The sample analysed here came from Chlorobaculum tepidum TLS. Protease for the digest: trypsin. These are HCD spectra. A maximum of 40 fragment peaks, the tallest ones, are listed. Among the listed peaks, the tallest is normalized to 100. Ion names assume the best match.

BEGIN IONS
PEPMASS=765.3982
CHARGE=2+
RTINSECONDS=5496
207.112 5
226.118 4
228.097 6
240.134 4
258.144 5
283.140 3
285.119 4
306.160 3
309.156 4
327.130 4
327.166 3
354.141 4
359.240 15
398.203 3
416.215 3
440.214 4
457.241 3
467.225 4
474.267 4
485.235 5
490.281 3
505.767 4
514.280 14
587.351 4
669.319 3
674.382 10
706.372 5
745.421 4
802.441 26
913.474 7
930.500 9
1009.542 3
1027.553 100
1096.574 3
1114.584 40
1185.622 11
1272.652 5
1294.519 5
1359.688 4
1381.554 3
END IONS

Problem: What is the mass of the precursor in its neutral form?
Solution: Take the m/z, subtract 1.00728, multiply what remains by 2, and you get 1528.782 Da.

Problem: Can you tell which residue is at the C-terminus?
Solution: Arginine (R)

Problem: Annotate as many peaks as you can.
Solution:
- 359.240: y3 +AIR
- 474.267: y4 +D
- 587.351: y5 +L
- 674.382: y6 +S
- 745.421: y7 +A
- 802.441: y8 +G
- 930.500: y9 +Q
- 1027.553: y10 +P
- 514.280: y10 2+
- 1114.584: y11 +S
- 1185.622: y12 +A
- 1272.652: y13 +S
- 1359.688: y14 +S
- 258.144: b3 +GLS
- 416.215: b5 +SA
- 457.241: y4-NH3
- 913.474: y9-NH3
- 1009.542: y10-H2O
- 505.767: y10-NH3 2+
- 1096.574: y11-H2O
- 240.134: b3-H2O
- 327.166: b4-H2O
- 398.203: b5-H2O
- 485.235: b6-H2O
- 226.118: PQ internal
- 283.140: PQG internal

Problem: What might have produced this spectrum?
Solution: GLSSASPQGASLDAIR (confidence 99%)

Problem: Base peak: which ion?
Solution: You are looking at y10 at m/z 1027.553, which corresponds to the last 10 residues (PQGASLDAIR), charge 1+.

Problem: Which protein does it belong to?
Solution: Peptidase, M24 family protein (CT2145, Q8KAL1), residues 216 to 231.

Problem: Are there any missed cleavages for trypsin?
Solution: Missed sites: 0.

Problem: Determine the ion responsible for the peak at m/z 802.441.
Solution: mz=802.441; ion=y8; description=the last 8 residues (GASLDAIR), charge 1+